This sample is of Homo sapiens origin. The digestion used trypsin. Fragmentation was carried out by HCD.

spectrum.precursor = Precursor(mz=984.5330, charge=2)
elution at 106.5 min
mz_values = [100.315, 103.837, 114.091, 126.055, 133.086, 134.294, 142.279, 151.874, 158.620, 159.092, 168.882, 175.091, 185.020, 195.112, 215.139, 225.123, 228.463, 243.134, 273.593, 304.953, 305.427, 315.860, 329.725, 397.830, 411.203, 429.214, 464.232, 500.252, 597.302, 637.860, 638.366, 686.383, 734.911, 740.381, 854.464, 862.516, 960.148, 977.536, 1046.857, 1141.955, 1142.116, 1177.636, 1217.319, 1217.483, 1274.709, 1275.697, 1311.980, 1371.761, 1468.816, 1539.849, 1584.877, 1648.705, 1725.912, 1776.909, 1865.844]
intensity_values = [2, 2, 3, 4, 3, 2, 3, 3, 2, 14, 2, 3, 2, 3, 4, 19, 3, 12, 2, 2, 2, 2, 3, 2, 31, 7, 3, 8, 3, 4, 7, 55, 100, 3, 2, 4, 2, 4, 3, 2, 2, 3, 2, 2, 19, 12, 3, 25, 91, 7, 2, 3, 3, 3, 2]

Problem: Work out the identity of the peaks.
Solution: y13^2+ at 734.911 | y13 at 1468.816 | y12^2+ at 686.383 | b3-H2O at 411.203 | y12 at 1371.761 | y11 at 1274.709 | b2-H2O at 225.123 | Imm-W at 159.092 | b2 at 243.134 | b4 at 500.252 | y14 at 1539.849 | b3 at 429.214 | y11^2+ at 637.860 | y7 at 862.516 | y8 at 977.536 | a2 at 215.139 | internal PP at 195.112 | y15 at 1725.912 | a1 at 114.091 | b5 at 597.302 | b16-NH3 at 1776.909 | y15-H2O^2+ at 854.464

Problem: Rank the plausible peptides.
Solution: (+42.01)-VTWAPPPSIDLTNFLVR, 99%

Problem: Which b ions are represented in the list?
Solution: b2, b3, b4 and b5.

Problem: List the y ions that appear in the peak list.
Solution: y7, y8, y11, y12, y13, y14 and y15.